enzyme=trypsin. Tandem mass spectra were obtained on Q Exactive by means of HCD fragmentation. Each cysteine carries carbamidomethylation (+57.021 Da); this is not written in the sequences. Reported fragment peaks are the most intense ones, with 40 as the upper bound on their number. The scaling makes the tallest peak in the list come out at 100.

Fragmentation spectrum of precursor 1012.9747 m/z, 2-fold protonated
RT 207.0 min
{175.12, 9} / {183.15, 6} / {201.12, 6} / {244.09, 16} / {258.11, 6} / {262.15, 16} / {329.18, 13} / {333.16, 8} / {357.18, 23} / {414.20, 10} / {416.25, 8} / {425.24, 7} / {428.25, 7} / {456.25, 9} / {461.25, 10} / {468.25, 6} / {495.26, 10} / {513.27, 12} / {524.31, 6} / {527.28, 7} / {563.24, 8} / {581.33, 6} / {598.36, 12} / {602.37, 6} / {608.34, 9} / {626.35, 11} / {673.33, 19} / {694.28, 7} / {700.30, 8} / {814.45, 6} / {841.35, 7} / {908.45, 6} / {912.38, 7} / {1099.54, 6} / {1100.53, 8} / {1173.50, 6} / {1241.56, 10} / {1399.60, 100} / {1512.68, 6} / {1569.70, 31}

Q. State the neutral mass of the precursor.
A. Mass (neutral) 2023.935 Da, computed as (m/z − 1.00728) × 2.

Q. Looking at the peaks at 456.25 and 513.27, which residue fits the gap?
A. The observed gap, 57.02, agrees with the residue mass of glycine (G), 57.02.

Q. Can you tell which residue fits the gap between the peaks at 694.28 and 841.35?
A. The step is 147.07; phenylalanine (F) has residue mass 147.07 and matches it.

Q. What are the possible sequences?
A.
* GADLVGLPENFAFMGEDSR (99%)

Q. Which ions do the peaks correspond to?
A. 175.12 -> y1, 244.09 -> b3, 262.15 -> y2, 329.18 -> a4, 333.16 -> NFA internal, 357.18 -> b4, 428.25 -> a5, 456.25 -> b5, 495.26 -> b6-H2O, 513.27 -> b6, 563.24 -> y5, 598.36 -> a7, 608.34 -> b7-H2O, 626.35 -> b7, 694.28 -> y6, 700.30 -> y12²⁺, 841.35 -> y7, 912.38 -> y8, 1173.50 -> y10, 1399.60 -> y12, 1512.68 -> y13, 1569.70 -> y14

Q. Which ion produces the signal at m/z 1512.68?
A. The ion y13 gives the peak at m/z 1512.68; it corresponds to the last 13 residues (LPENFAFMGEDSR), charge 1+.

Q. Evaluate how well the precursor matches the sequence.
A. The calculated m/z comes out at 1012.9727, for an error of +1.9 ppm.

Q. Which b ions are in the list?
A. b3, b4, b5, b6 and b7.

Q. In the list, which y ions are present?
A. y1, y2, y5, y6, y7, y8, y10, y12, y13 and y14.